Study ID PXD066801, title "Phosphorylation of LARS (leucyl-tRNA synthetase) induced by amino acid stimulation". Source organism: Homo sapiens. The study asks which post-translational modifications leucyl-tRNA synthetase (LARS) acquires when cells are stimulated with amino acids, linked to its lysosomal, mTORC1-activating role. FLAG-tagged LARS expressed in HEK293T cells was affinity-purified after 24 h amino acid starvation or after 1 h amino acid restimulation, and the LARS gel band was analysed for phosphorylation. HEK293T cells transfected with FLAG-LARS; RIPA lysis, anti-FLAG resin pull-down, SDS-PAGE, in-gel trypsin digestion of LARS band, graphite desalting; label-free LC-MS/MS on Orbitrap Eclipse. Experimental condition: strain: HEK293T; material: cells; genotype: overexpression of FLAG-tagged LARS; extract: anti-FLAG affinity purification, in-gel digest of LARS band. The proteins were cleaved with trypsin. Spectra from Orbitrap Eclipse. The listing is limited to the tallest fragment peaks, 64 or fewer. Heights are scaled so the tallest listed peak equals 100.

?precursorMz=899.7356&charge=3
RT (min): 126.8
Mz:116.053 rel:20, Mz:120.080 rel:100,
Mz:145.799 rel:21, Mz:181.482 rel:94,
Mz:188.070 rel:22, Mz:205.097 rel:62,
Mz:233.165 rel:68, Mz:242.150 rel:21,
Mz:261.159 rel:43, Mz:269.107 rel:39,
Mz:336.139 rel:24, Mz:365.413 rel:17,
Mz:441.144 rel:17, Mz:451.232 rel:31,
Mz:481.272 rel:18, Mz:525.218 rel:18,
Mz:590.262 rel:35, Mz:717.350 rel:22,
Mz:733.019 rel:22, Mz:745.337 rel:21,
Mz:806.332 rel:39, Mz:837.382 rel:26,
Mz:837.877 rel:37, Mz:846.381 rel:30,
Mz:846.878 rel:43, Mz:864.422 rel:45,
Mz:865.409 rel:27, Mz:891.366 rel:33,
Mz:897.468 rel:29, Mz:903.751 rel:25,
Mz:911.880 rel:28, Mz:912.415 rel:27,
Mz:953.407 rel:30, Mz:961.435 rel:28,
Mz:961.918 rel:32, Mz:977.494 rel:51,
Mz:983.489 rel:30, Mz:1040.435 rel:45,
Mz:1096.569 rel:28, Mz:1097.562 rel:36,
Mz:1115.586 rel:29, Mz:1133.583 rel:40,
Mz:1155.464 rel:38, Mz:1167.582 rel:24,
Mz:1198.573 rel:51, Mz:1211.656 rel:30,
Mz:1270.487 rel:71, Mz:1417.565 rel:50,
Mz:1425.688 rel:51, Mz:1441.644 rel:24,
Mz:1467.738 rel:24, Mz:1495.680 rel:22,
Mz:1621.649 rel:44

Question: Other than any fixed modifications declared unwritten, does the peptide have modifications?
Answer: No, there is none to report.

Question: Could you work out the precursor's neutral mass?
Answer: 2696.185 Da. Working: subtract the proton mass 1.00728 from the m/z, then multiply by 3.

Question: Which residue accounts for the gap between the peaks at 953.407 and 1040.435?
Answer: With a residue mass of 87.032, serine (S) matches the gap of 87.028.

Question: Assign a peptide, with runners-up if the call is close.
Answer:
1. FISDKDASIVGFFDDSFSEAHSEF (confident, 99%)

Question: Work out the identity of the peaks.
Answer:
F immonium	120.08
a2	233.17
b2	261.16
VGFF internal	451.23
y5	590.26
y7	806.33
b8	864.42
y8	953.41
b9	977.49
y9	1040.44
b11-18	1115.59
b11	1133.58
y10	1155.46
y11	1270.49
y12	1417.57
y14	1621.65

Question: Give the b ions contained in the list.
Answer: b2, b8, b9 and b11.

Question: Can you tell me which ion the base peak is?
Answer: The peak at m/z 120.080 is the ion F immonium, which here means the immonium ion of phenylalanine.

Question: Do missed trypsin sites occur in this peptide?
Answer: 1, located after K5.